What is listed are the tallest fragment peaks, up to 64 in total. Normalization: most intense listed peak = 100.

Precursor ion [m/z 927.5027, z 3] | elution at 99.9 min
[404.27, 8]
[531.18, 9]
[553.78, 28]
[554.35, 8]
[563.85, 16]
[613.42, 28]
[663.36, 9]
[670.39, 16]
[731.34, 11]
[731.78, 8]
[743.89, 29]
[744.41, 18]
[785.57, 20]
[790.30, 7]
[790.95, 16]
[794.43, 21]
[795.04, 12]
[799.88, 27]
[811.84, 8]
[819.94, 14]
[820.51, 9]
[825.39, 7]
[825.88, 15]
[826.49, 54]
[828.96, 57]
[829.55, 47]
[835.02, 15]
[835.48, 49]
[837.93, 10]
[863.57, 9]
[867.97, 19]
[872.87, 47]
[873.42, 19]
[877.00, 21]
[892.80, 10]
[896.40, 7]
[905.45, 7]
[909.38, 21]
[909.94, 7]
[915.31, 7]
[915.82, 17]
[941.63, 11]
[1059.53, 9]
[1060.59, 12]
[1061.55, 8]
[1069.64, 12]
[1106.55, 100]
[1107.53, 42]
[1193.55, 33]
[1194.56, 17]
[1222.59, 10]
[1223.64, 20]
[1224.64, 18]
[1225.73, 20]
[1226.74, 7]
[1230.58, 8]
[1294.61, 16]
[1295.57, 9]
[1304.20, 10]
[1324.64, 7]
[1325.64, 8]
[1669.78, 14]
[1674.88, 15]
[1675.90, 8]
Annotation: 1106.55 (y10), 553.78 (y10++), 1193.55 (y11 +S), 1294.61 (y12 +T), 531.18 (b2 +(tmtpro)-LI), 731.34 (b4 +AE), 941.63 (b6 +PI), 1069.64 (b7 +Q), 1225.73 (b9 +GV), 743.89 (b12++ +GGF), 794.43 (b13++ +T), 1674.88 (b14 +S), 837.93 (b14++), 1230.58 (b22++), 785.57 (b13-H2O++), 828.96 (b14-H2O++), 1107.53 (y10 iso1), 1194.56 (y11 iso1), 1226.74 (b9 iso1), 1295.57 (y12 iso1), 1675.90 (b14 iso1)
Best match: (tmtpro)-LIAEPIQGVGGFTSPPDGLYAAFR [probable]
Precursor mass error: -0.2 ppm | Cleavages seen: 9 of 23 | Source protein: alanine--glyoxylate transaminase (KY5_6702, A0A291QIU6) | Species: Streptomyces formicae | Measured neutral mass: 2779.486 Da | Termini: one end was not made by the enzyme

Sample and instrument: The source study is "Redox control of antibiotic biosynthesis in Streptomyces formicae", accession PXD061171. Derived from Streptomyces formicae. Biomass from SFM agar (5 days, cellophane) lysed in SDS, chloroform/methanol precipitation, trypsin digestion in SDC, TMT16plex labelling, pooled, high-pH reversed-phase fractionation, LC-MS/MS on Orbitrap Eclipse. Experimental condition: material: whole-cell biomass; medium: SFM agar; time: 5 days growth. The digest was prepared with trypsin. Spectra were recorded on Orbitrap Eclipse using CID fragmentation. Fragment m/z values are accurate only to about 0.5.